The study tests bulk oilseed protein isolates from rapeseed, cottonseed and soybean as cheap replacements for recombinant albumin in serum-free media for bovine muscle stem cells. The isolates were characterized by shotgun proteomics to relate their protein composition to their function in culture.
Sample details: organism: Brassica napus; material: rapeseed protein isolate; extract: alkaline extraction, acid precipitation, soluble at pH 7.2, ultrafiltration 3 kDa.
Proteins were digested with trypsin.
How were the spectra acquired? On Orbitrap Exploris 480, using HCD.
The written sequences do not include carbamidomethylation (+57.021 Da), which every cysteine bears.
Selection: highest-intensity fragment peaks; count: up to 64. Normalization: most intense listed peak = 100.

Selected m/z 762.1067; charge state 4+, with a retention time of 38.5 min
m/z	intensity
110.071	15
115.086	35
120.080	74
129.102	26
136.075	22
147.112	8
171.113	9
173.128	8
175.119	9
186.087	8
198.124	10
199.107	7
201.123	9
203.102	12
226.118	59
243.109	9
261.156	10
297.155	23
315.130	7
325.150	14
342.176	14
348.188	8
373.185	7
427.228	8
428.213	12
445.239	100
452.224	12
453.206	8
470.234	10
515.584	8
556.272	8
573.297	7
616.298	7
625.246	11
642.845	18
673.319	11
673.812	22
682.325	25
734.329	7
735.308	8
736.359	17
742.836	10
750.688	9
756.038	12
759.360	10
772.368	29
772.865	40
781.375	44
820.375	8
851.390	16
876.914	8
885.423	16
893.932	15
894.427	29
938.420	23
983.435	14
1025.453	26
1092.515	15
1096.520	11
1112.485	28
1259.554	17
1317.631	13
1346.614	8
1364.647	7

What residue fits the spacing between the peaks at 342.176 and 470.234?
It works out to 128.058, which fits glutamine (Q) (residue mass 128.059).

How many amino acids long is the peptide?
The peptide has 28 residues.

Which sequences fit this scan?
QGGVQPGKEHVMDPTPQFSSSDYQPSNK - 0.99

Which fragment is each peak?
110.071 H immonium | 120.080 F immonium | 129.102 y1-H2O | 136.075 Y immonium | 147.112 y1 | 171.113 int(PT-CO) | 186.087 b2 | 198.124 int(QP-CO) | 199.107 int(PT) | 226.118 int(QP) | 243.109 b3 | 261.156 y2 | 325.150 b4-NH3 | 342.176 b4 | 348.188 y3 | 373.185 int(PQF) | 427.228 y4-H2O | 428.213 y4-NH3 | 445.239 y4 | 452.224 b5-H2O | 453.206 b5-NH3 | 470.234 b5 | 556.272 y5-NH3 | 573.297 y5 | 616.298 b12-NH3^2 | 673.319 b13-H2O^2 | 673.812 b13-NH3^2 | 682.325 b13^2 | 734.329 y13-NH3^2 | 736.359 y6 | 742.836 y13^2 | 772.368 b15-H2O^2 | 772.865 b15-NH3^2 | 781.375 b15^2 | 851.390 y7 | 885.423 b17-NH3^2 | 893.932 b17^2 | 894.427 b17^2 13C | 938.420 y8 | 1025.453 y9 | 1112.485 y10 | 1259.554 y11 | 1346.614 b13-NH3